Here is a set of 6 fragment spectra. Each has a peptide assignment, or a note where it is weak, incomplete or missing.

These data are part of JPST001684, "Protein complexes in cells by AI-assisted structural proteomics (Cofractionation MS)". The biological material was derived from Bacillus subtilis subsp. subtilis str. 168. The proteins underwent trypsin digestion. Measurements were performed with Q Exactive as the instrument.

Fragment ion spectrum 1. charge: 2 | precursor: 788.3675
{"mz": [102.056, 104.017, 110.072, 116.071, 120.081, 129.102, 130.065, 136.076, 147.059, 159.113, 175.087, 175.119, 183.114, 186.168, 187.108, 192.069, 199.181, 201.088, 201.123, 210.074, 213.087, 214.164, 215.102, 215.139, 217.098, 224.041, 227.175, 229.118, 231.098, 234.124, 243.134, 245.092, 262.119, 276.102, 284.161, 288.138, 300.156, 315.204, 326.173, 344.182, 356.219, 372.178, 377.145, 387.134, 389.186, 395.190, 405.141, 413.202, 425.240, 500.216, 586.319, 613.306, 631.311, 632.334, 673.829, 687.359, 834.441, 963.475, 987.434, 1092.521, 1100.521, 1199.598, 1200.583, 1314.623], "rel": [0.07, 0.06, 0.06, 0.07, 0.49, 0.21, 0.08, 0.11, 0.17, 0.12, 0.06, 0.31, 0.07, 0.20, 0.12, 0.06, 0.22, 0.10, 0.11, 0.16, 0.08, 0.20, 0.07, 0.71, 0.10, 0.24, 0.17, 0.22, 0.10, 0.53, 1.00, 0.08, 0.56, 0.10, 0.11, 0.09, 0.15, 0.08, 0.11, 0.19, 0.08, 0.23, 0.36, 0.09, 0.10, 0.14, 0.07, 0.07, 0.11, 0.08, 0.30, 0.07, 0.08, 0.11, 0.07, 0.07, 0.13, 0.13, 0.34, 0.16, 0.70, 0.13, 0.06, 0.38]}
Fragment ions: 102.06 imm(E) | 120.08 imm(F) | 175.12 y1 | 234.12 a2 | 245.09 b2-NH3 | 262.12 b2 | 300.16 internal-LAD | 377.15 b3 | 632.33 y6 | 987.43 y9 | 1100.52 y10 | 1199.60 y11 | 1314.62 y12
Candidates, best first: {"NFDVLD(-18.01)EETGLADR": "35%"}

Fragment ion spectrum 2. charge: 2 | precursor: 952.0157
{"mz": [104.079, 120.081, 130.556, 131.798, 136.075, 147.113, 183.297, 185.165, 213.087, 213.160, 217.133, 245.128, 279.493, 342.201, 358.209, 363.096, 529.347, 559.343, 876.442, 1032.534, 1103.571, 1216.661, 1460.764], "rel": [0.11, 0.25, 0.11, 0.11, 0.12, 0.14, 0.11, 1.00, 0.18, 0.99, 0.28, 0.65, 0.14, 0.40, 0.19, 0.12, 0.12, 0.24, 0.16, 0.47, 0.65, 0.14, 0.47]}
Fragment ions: 120.08 imm(F) | 147.11 y1 | 185.17 a2 | 213.16 b2 | 217.13 internal-PF-CO | 245.13 internal-PF | 342.20 b3 | 358.21 internal-PFI | 559.34 y5 | 876.44 y8 | 1032.53 y10 | 1103.57 y11 | 1216.66 y12 | 1460.76 y14
Candidates, best first: {"VIETPFIAGVAMDGIE(+14.02)VK": "85%"}
Modifications: methylation on E16 | Precursor mass error: -0.2 ppm | Source protein: Flotillin-like protein FloA (floA, P54466) | Location: 132-149 | Protein's organism: Bacillus subtilis

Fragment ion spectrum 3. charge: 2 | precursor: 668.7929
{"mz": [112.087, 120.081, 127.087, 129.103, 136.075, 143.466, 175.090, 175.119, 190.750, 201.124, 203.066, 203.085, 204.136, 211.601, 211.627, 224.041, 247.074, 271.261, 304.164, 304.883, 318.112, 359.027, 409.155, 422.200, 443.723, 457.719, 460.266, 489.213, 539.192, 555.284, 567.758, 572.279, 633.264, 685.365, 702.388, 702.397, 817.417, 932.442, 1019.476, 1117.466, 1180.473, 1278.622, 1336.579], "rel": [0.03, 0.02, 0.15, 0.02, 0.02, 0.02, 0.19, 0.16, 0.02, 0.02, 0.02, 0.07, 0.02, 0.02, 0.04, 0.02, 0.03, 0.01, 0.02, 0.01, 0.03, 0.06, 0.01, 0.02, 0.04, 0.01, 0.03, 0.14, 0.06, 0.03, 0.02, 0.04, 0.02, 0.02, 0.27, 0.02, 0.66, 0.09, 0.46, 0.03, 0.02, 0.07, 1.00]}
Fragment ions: 112.09 imm(R-NH3) | 175.09 a2 | 175.12 y1 | 203.07 internal-DS | 203.09 b2 | 247.07 internal-MD | 304.16 y2 | 318.11 b3 | 457.72 y7-H2O^2 | 460.27 y3 | 567.76 y9^2 | 572.28 y4-NH3 | 685.37 y5-NH3 | 702.39 y5 | 817.42 y6 | 932.44 y7 | 1019.48 y8 | 1117.47 y9-NH3 | 1336.58 p
Candidates, best first: {"AMDSN(+0.98)DLERER": "99%"}
Modifications: deamidation on N5 | Precursor mass error: -0.9 ppm | Source protein: Large ribosomal subunit assembly factor BipA (bipA, O07631) | Location: 44-54 | Protein's organism: Bacillus subtilis

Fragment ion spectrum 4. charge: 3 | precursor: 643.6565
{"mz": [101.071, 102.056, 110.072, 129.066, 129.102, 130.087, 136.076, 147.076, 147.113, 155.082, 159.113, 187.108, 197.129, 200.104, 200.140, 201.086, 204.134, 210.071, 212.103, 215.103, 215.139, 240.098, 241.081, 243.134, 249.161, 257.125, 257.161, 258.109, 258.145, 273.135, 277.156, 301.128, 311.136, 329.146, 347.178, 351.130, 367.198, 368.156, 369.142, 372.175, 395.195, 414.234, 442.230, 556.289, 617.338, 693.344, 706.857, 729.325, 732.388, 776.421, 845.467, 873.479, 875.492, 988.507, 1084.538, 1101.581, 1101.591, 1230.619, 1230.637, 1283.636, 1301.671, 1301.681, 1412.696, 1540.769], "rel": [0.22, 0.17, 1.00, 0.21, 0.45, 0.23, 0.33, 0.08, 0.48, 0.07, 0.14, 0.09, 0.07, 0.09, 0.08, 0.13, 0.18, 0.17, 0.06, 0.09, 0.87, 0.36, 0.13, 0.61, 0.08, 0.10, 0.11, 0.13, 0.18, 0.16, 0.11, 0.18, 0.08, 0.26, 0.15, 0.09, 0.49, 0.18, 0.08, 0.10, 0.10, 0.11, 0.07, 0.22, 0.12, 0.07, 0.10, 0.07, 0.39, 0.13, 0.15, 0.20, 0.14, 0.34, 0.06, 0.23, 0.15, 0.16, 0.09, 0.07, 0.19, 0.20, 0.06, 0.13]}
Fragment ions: 101.07 imm(Q) | 102.06 imm(E) | 129.10 y1-H2O | 130.09 y1-NH3 | 147.11 y1 | 215.14 a2 | 243.13 b2 | 257.16 y2-H2O | 258.15 y2-NH3 | 311.14 internal-QAE-H2O | 329.15 internal-QAE | 372.18 b3 | 442.23 internal-QAEL | 617.34 y5 | 706.86 y12-NH3^2 | 873.48 y7 | 988.51 y8 | 1101.59 y9 | 1230.64 y10 | 1301.67 y11 | 1412.70 y12-NH3 | 1540.77 y13-NH3
Candidates, best first: {"IEEQQAELDE(+14.02)IRGEQK": "85%"}
Modifications: methylation on E10 | Precursor mass error: -0.5 ppm | Source protein: Peptide chain release factor 2 (prfB, P28367) | Location: 299-314 | Protein's organism: Bacillus subtilis

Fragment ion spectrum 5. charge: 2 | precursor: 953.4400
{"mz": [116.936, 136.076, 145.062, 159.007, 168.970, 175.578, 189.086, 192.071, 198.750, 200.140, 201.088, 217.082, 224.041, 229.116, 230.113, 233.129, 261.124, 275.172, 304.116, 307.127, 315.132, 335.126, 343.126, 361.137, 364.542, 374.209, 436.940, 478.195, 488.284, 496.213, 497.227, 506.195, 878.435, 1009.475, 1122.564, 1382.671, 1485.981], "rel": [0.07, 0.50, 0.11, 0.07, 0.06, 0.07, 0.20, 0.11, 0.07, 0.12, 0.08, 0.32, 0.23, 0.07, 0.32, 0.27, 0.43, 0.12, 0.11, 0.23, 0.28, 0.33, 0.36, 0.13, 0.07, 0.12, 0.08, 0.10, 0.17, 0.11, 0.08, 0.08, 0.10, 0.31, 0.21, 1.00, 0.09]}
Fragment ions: none made
Candidates, best first: not identified

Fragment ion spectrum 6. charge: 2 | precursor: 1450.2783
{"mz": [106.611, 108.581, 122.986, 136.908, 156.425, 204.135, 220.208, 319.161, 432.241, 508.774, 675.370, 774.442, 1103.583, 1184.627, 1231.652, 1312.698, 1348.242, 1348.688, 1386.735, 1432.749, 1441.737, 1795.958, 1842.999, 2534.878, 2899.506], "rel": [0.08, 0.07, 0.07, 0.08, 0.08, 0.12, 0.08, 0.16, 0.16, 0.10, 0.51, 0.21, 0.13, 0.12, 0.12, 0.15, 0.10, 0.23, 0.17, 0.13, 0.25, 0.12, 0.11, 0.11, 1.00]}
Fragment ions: 204.14 y2 | 319.16 y3 | 432.24 y4 | 675.37 y7 | 774.44 y8 | 1103.58 y11 | 1184.63 b11 | 1231.65 y12 | 1312.70 b12 | 1441.74 b13 | 1795.96 b16 | 1843.00 y17
Candidates, best first: {"AVVESEQANKKQELLQSLEVGSVLDGK picked at isotope +1": "90%"}
Modifications: none | Source protein: Small ribosomal subunit protein bS1 homolog (ypfD, P38494) | Location: 168-194 | Protein's organism: Bacillus subtilis